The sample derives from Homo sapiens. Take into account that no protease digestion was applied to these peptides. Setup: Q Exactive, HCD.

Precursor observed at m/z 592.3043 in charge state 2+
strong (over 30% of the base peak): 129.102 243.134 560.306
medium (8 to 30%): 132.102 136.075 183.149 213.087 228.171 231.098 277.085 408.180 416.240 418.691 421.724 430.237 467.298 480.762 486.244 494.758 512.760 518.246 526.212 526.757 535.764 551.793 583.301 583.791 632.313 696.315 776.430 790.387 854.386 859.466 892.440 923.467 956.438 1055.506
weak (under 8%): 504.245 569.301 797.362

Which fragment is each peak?
y1 132.102, Y immonium 136.075, b2 228.171, y2-H2O 243.134, y3 408.180, b4-H2O 467.298, b8-NH3^2 518.246, b8^2 526.757, parent-CH4SO^2 560.306, parent-H2O^2 583.301, parent-NH3^2 583.791, b6 776.430, b7-CH4SO 859.466, y7-CH4SO 892.440, b7 923.467, y7 956.438, y8 1055.506

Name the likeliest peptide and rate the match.
#1 KVKEYQM[Oxidation]EL - very high, 99%

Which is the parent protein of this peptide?
DNA repair protein RAD50 (RAD50, Q92878), residues 202 to 210.

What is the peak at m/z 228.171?
m/z: 228.171 | Ion: b2 | Description: the first 2 residues (KV), charge 1+

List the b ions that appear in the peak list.
b2, b6, b7 and b8.